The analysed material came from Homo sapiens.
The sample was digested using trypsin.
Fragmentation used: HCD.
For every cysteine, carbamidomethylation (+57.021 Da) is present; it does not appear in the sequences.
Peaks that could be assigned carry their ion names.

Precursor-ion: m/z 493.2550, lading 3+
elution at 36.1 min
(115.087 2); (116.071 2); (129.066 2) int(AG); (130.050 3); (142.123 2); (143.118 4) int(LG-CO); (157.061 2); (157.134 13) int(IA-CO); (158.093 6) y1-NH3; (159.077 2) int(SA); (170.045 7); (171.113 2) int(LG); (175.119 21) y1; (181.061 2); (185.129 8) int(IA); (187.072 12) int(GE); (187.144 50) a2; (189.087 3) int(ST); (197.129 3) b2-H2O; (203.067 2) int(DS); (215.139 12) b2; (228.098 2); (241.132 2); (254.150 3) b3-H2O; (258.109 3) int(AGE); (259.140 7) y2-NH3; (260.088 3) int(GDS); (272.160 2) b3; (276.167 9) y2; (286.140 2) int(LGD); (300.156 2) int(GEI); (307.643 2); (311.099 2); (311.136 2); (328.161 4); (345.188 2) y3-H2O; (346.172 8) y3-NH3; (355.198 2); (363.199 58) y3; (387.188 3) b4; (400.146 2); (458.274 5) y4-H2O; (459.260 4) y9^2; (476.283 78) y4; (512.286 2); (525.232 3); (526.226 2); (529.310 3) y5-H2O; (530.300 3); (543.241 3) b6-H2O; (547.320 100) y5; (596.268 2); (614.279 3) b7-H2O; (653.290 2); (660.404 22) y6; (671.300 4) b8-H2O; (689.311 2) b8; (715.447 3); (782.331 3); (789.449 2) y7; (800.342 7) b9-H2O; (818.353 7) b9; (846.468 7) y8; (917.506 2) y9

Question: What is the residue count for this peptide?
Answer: Its length is 15 residues.

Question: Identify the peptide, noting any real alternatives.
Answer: TLGDSSAGEIALSTR
Confidence: 99%